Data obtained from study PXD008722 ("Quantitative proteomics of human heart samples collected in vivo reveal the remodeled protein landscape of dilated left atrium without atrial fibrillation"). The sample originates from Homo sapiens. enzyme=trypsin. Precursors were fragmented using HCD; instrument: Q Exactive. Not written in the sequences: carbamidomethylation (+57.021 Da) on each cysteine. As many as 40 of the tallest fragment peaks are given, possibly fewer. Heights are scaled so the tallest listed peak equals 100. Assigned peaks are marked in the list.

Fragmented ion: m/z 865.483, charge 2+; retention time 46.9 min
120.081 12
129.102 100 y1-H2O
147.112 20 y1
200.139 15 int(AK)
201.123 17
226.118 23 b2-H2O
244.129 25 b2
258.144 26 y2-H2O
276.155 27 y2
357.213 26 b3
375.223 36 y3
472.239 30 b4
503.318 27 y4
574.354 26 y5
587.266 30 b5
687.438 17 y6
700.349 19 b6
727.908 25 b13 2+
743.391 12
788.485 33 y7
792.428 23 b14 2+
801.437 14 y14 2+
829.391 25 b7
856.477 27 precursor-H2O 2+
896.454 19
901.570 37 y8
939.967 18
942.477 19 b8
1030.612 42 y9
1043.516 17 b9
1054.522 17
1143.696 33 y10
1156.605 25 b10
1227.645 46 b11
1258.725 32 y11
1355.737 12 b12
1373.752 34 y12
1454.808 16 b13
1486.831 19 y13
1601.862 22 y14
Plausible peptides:
1. KDIDDLELTLAKVEK, confident
Mods: none | Theoretical neutral mass: 1728.9509 Da | Intensity explained: 91% | Bond coverage: 14 of 14